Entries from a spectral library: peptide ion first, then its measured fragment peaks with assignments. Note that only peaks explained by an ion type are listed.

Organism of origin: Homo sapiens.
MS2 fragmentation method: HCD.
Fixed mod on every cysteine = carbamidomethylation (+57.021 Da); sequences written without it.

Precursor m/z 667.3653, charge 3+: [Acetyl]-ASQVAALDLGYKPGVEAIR
[114.06]=0.103 [b1]
[136.08]=0.038 [immonium Y]
[198.09]=0.102 [internal-SQ-H2O]
[201.09]=0.075 [b2]
[216.10]=0.453 [internal-SQ]
[311.14]=0.293 [b3-H2O]
[329.14]=0.315 [b3]
[371.19]=0.038 [internal-AALD]
[428.21]=0.241 [b4]
[499.25]=0.044 [b5]
[601.85]=0.155 [y11++]
[602.35]=0.183 [y11++ isotope]
[659.36]=0.196 [y12++]
[707.39]=0.044 [y13-NH3++]
[715.90]=0.222 [y13++]
[741.42]=0.684 [y7]
[751.42]=0.319 [y14++]
[751.92]=0.353 [y14++ isotope]
[786.94]=1.000 [y15++]
[836.47]=0.443 [y16++]
[836.98]=0.508 [y16++ isotope]
[869.51]=0.110 [y8]
[1089.61]=0.239 [y10]
Reliability: very strong

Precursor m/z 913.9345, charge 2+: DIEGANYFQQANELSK
[147.11]=0.092 [y1]
[201.12]=1.000 [a2]
[229.12]=0.484 [b2]
[234.14]=0.397 [y2]
[278.11]=0.091 [internal-NY]
[347.23]=0.211 [y3]
[358.16]=0.114 [b3]
[415.18]=0.284 [b4]
[458.22]=0.107 [a5]
[476.27]=0.139 [y4]
[486.22]=0.159 [b5]
[583.24]=0.127 [b6-NH3]
[590.31]=0.328 [y5]
[600.26]=0.091 [b6]
[661.35]=0.431 [y6]
[746.30]=0.119 [b7-NH3]
[763.32]=0.215 [b7]
[772.38]=0.231 [y7-NH3]
[789.41]=0.439 [y7]
[900.44]=0.270 [y8-NH3]
[917.47]=0.480 [y8]
[1064.54]=0.893 [y9]
[1227.60]=0.391 [y10]
[1341.64]=0.404 [y11]
[1469.71]=0.230 [y13]
Reliability: very strong